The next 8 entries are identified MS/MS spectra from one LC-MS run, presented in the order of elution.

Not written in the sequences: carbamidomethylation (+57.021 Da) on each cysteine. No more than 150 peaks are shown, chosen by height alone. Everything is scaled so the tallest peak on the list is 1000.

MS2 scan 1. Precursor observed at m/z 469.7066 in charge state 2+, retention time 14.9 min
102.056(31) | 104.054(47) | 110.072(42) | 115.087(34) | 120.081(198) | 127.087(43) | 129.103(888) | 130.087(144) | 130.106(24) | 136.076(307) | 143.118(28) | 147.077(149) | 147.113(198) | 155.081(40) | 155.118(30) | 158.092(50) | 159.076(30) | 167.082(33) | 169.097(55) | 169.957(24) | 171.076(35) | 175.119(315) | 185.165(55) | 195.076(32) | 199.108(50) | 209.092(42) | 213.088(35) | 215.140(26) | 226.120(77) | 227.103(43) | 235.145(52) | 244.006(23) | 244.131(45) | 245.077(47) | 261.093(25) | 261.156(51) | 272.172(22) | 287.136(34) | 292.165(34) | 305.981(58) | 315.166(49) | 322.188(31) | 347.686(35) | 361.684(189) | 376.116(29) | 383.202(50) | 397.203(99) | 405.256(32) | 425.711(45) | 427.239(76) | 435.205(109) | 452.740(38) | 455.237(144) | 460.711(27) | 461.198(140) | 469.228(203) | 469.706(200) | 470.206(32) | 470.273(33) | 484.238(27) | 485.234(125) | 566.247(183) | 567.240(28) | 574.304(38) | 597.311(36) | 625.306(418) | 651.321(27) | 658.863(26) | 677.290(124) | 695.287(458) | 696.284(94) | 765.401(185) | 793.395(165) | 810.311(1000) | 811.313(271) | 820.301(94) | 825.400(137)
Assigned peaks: imm E (102.06); imm M (104.05); y1-NH3+ (158.09); y1+ (175.12); b2-H2O+ (226.12); b2-NH3+ (227.10); b2+ (244.13); y2-NH3+ (287.14); y3+ (435.21); p-H2O++ (460.71); p-NH3++ (461.20); p++ (469.71); p++ 13C (470.21); y4+ (566.25); y5-H2O+ (677.29); y5+ (695.29); y5+ 13C (696.28); y6+ (810.31); y6+ 13C (811.31)
Sequences that fit:
* KDEMMER (very high)
Molecular formula: C36H63N11O14S2; Theoretical neutral mass: 937.3997 Da; Precursor mass error: -1.2 ppm; Explained intensity: 39%; Species: Clostridioides difficile; Precursor neutral mass: 937.399 Da; Residues the ladder does not order: M5-E6

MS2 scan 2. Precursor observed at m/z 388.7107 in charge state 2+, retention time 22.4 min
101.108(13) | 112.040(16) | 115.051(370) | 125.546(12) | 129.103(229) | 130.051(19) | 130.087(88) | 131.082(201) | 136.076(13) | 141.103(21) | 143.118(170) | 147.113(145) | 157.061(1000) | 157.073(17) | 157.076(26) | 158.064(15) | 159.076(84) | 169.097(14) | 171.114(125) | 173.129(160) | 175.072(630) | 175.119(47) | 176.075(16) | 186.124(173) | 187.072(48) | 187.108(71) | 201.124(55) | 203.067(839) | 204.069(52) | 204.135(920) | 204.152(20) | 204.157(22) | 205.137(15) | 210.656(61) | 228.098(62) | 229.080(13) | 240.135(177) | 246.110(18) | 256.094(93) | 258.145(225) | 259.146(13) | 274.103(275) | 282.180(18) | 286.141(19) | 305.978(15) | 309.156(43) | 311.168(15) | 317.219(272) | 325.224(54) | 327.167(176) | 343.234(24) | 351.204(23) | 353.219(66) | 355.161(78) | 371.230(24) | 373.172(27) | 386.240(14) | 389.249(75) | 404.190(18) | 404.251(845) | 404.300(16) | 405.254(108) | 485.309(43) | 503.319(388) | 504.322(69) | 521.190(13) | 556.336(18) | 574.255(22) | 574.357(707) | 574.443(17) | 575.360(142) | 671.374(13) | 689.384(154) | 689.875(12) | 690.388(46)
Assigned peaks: imm K (101.11); y1-H2O+ (129.10); y1-NH3+ (130.09); int(AV-CO) (143.12); y1+ (147.11); int(DA-CO) (159.08); int(AV) (171.11); int(SI-CO) (173.13); a2+ (175.07); a2+ 13C (176.08); y2-H2O+ (186.12); int(DA) (187.07); y2-NH3+ (187.11); int(SI) (201.12); b2+ (203.07); b2+ 13C (204.07); y2+ (204.14); y2+ 13C (205.14); int(AVS-H2O) (240.14); a3+ (246.11); b3-H2O+ (256.09); int(AVS) (258.15); int(AVS) 13C (259.15); b3+ (274.10); int(DAV) (286.14); y3+ (317.22); b4-H2O+ (355.16); int(AVSI) (371.23); b4+ (373.17); y4-H2O+ (386.24); y4+ (404.25); y4+ 13C (405.25); y5-H2O+ (485.31); y5+ (503.32); y5+ 13C (504.32); y6+ (574.36); y6+ 13C (575.36); y7-H2O+ (671.37); y7+ (689.38); y7+ 13C (690.39)
Sequences that fit:
* SDAVSIGK (very high)
Molecular formula: C32H57N9O13; Theoretical neutral mass: 775.4076 Da; Precursor mass error: -0.9 ppm; Explained intensity: 75%; Species: Clostridioides difficile; Precursor neutral mass: 775.407 Da; Residues the ladder does not order: none

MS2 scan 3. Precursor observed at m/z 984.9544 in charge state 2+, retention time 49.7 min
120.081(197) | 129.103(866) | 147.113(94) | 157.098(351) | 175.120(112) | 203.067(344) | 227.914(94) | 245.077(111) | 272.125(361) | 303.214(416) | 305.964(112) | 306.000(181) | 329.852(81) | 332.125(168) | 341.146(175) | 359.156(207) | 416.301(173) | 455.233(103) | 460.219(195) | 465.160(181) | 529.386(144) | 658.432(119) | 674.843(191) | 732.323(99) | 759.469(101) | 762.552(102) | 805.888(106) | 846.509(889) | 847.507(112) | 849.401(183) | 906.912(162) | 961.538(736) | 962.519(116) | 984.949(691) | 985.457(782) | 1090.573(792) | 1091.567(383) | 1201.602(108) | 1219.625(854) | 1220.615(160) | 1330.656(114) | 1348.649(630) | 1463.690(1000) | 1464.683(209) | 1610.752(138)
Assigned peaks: imm F (120.08); a2+ (129.10); y1+ (147.11); b2+ (157.10); int(DS) (203.07); int(DE) (245.08); b3+ (272.13); y2+ (303.21); b4-H2O+ (341.15); b4+ (359.16); y3+ (416.30); int(DSFD) (465.16); y4+ (529.39); y5+ (658.43); y11++ (674.84); y6+ (759.47); y13++ (805.89); y7+ (846.51); y7+ 13C (847.51); y14++ (849.40); y15++ (906.91); y8+ (961.54); y9+ (1090.57); y9+ 13C (1091.57); y10-H2O+ (1201.60); y10+ (1219.63); y11-H2O+ (1330.66); y11+ (1348.65); y12+ (1463.69); y12+ 13C (1464.68); y13+ (1610.75)
Sequences that fit:
* GVDSFDEEEDSTEIIRK (very high)
Molecular formula: C82H129N21O35; Theoretical neutral mass: 1967.8960 Da; Precursor mass error: -0.9 ppm; Explained intensity: 78%; Species: Clostridioides difficile; Precursor neutral mass: 1967.894 Da; Residues the ladder does not order: G1-V2

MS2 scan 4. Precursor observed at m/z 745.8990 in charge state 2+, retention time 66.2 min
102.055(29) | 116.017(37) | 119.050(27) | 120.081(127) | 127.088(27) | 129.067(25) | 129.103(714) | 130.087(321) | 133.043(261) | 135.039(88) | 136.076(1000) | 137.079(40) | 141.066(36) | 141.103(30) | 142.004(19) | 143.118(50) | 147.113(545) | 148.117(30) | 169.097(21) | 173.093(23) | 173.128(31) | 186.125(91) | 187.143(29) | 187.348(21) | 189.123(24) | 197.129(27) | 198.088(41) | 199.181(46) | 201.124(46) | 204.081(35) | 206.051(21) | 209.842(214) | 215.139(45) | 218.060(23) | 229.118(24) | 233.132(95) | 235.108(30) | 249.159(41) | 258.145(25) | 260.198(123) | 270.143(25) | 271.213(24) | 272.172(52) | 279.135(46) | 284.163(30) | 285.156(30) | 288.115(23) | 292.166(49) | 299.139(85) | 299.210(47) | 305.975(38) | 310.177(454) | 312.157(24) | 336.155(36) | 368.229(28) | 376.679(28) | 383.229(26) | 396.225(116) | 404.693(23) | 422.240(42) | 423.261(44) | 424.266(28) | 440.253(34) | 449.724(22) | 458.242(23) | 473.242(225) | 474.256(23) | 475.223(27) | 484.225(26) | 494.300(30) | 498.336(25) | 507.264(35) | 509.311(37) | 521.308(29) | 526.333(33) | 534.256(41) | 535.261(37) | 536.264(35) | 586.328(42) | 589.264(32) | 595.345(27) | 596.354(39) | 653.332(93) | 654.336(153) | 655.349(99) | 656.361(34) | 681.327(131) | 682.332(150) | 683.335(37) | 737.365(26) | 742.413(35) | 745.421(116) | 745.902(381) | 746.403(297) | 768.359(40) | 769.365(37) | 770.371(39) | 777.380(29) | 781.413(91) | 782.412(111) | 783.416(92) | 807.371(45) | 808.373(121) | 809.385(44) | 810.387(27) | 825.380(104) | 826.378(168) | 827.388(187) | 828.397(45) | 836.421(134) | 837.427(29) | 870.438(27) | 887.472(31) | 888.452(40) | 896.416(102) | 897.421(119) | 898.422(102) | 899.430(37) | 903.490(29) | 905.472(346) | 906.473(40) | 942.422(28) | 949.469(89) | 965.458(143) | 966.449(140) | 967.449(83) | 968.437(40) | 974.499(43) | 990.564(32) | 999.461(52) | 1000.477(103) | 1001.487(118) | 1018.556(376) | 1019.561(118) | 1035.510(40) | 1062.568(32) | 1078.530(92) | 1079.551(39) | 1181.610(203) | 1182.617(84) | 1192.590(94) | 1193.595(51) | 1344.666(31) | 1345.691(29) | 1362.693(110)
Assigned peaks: imm E (102.06); y1-H2O+ (129.10); y1-NH3+ (130.09); imm Y (136.08); imm Y 13C (137.08); y1+ (147.11); y1+ 13C (148.12); b2-NH3+ (169.10); b2+ (186.13); a3+ (271.21); int(GIN) (285.16); y2-H2O+ (292.17); b3+ (299.21); y2+ (310.18); b4-NH3+ (396.23); y3+ (473.24); b5-NH3+ (509.31); b5+ (526.33); y4+ (586.33); y10++ (653.33); b7+ (742.41); p++ (745.90); p++ 13C (746.40); y6+ (836.42); y6+ 13C (837.43); b8-H2O+ (887.47); b8-NH3+ (888.45); b8+ (905.47); b8+ 13C (906.47); y7+ (965.46); a9+ (990.56); b9+ (1018.56); b9+ 13C (1019.56); y8+ (1078.53); b10+ (1181.61); b10+ 13C (1182.62); y9+ (1192.59); y9+ 13C (1193.60); b11+ (1344.67); y11-NH3+ (1345.69); y11+ (1362.69)
Sequences that fit:
* KGINLESYIYYK (very high)
Molecular formula: C71H107N15O20; Theoretical neutral mass: 1489.7817 Da; Precursor mass error: +1.2 ppm; Explained intensity: 53%; Species: Clostridioides difficile; Precursor neutral mass: 1489.783 Da; Residues the ladder does not order: none

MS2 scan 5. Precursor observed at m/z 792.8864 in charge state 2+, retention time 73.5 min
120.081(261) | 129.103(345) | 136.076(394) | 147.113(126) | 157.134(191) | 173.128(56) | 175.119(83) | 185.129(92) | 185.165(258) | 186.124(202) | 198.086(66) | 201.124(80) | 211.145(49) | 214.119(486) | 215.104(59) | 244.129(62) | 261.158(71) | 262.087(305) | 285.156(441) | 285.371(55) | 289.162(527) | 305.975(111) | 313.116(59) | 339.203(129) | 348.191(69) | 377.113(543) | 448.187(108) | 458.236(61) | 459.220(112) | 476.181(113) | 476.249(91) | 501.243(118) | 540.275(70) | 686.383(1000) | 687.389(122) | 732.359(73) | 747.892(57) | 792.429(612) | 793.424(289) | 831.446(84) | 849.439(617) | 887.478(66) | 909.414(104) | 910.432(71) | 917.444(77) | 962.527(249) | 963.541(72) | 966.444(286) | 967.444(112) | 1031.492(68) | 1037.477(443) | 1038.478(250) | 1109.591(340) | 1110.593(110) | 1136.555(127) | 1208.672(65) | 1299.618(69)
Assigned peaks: imm F (120.08); y1-H2O+ (129.10); imm Y (136.08); y1+ (147.11); b2-CH4SO+ (198.09); int(PL) (211.15); int(DV) (215.10); int(FL) (261.16); b2+ (262.09); b3-CH4SO+ (313.12); int(PLQ) (339.20); y3+ (348.19); b3+ (377.11); a4+ (448.19); y4-H2O+ (458.24); y4-NH3+ (459.22); b4+ (476.18); y4+ (476.25); int(PLQNS) (540.28); y6+ (686.38); y6+ 13C (687.39); y7-H2O+ (831.45); y7+ (849.44); y8+ (962.53); y9+ (1109.59); y9+ 13C (1110.59); y10+ (1208.67)
Sequences that fit:
* M[+15.9949]NDVFLYPLQNSK (very high)
Molecular formula: C71H109N17O22S; Theoretical neutral mass: 1583.7654 Da; Precursor mass error: -4.5 ppm; Explained intensity: 50%; Species: Clostridioides difficile; Precursor neutral mass: 1583.758 Da; Residues the ladder does not order: M1-N2, P8-L9, N11-S12

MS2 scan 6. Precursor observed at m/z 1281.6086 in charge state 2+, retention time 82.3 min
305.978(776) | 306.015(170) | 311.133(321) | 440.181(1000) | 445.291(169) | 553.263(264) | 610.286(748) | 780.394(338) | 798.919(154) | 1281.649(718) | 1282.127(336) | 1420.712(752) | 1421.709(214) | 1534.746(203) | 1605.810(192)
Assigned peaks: b3+ (311.13); b4+ (440.18); y4+ (445.29); b5+ (553.26); b6+ (610.29); y7+ (780.39); y13+ (1420.71); y13+ 13C (1421.71); y14+ (1534.75); y15+ (1605.81)
Sequences that fit:
* [-17.0265]-QAQELGFAEANPESDVLGYDAARK (high)
Molecular formula: C111H168N30O40; Theoretical neutral mass: 2561.2034 Da; Precursor mass error: -0.3 ppm; Explained intensity: 66%; Species: Clostridioides difficile; Precursor neutral mass: 2561.203 Da; Residues the ladder does not order: Q1-Q3, F7-E9, P12-L17, G18-D20, A21-K24

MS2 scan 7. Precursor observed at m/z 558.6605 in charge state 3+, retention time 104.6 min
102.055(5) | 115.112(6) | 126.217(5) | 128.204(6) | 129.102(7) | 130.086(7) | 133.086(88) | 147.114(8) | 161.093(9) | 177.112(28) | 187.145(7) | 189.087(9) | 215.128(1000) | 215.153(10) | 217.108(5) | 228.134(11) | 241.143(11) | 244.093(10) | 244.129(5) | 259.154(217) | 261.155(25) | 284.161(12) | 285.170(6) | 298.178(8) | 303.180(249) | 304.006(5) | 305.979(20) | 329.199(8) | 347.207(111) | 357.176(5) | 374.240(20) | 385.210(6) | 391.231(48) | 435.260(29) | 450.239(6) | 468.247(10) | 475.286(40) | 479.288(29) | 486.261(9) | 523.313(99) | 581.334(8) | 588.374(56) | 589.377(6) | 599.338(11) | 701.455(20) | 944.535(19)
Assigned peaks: imm E (102.06); y1-H2O+ (129.10); y1-NH3+ (130.09); y1+ (147.11); a2+ (161.09); b2+ (189.09); y2-NH3+ (244.13); y2+ (261.16); b3-H2O+ (284.16); y3+ (374.24); b4-H2O+ (385.21); y4+ (475.29); y5+ (588.37); y5+ 13C (589.38); b6-H2O+ (599.34); y6+ (701.46); y8+ (944.54)
Sequences that fit:
* TSITTILNEILTLNK (high)
Molecular formula: C74H132N18O25; Theoretical neutral mass: 1672.9611 Da; Precursor mass error: -0.9 ppm; Explained intensity: 11%; Species: Clostridioides difficile; Precursor neutral mass: 1672.960 Da; Residues the ladder does not order: T1-S2, I3-L7, N8-E9

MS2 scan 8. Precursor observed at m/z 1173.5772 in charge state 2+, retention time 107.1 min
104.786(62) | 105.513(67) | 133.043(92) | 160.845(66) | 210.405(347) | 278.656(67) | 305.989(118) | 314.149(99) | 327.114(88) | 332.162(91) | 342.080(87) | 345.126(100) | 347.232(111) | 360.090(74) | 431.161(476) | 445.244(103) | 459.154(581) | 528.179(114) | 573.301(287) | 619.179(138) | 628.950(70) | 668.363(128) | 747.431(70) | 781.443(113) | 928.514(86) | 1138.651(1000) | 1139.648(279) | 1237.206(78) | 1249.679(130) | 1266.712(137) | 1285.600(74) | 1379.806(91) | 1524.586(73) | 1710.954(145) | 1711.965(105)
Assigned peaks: a1+ (133.04); int(PSF-H2O) (314.15); int(CPS-H2O) (327.11); int(PSF) (332.16); int(CPS) (345.13); y3+ (347.23); int(PSFL) (445.24); int(PSFLQ) (573.30); y6+ (668.36); y7+ (781.44); y8+ (928.51); y10+ (1138.65); y10+ 13C (1139.65); y11-NH3+ (1249.68); y11+ (1266.71); y12+ (1379.81); y15+ (1710.95); y15+ 13C (1711.97)
Sequences that fit:
* CTDVCPSFLQPLFISAYSLK (high)
Molecular formula: C107H164N24O31S2; Theoretical neutral mass: 2345.1436 Da; Precursor mass error: -1.6 ppm; Explained intensity: 55%; Species: Clostridioides difficile; Precursor neutral mass: 2345.140 Da; Residues the ladder does not order: C1-C5, P6-F8, P11-L12, S15-Y17, S18-K20

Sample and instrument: Sample: Clostridioides difficile 630. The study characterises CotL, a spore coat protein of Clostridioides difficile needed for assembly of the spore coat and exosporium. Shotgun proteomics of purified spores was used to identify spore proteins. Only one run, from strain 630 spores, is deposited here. Spore protein pellets in 8 M urea/100 mM NH4HCO3, sonicated, reduced (TCEP), alkylated (iodoacetamide), digested with Lys-C then trypsin, C18 desalted; nLC-1000 coupled to Q Exactive HF, DDA. Sample conditions: strain: 630; material: spores; extract: total spore proteins, urea 8 M. The protease here was trypsin. The mass spectrometer used was Q Exactive HF, with HCD as the fragmentation method.